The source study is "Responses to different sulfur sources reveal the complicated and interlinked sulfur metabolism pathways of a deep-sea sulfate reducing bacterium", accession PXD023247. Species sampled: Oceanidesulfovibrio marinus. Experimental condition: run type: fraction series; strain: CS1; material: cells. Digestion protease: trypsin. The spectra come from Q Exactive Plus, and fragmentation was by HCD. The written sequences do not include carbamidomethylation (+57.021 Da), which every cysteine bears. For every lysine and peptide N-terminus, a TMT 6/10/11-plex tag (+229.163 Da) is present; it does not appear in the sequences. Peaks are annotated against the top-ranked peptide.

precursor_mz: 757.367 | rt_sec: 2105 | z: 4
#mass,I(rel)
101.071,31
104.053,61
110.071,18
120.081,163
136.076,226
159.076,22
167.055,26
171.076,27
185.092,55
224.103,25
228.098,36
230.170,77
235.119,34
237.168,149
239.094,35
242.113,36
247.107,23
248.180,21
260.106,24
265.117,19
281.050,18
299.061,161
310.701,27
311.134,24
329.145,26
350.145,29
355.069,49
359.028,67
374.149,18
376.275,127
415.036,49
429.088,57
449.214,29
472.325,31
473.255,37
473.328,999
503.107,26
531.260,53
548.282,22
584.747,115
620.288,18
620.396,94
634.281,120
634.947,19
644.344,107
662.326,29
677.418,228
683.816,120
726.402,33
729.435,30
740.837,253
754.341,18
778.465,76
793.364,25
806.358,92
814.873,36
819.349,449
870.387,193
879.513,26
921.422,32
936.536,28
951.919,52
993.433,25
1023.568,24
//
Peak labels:
101.07  immonium Q
104.05  immonium M
110.07  immonium H
120.08  immonium F
136.08  immonium Y
159.08  internal GT
230.17  intact tag
235.12  internal PH
237.17  y2(2+)
247.11  internal YT-18
260.11  internal MQ
265.12  internal YT
310.70  y3(2+)
350.15  internal DPH
374.15  internal NMQ
376.28  y1
449.21  internal PHDV
473.26  b2
473.33  y2
548.28  internal PHDVV
584.75  b8(2+)
620.40  y3
634.28  b9(2+)
644.34  y10(2+)
662.33  internal PHDVVN
677.42  y4
683.82  b10(2+)
740.84  b11(2+)
778.47  y5
806.36  b12(2+)
819.35  b5
870.39  b13(2+)
879.51  y6
936.54  y7
951.92  b14(2+)
993.43  b15-18(2+)
1023.57  y8
Candidates:
  QDACDPHDVVNMQYTSGTTGFPK	0.99
Intensity explained: 80%; Bond coverage: 17 of 22; Order not shown by the fragments: Q1-D2, A3-D5, P6-D8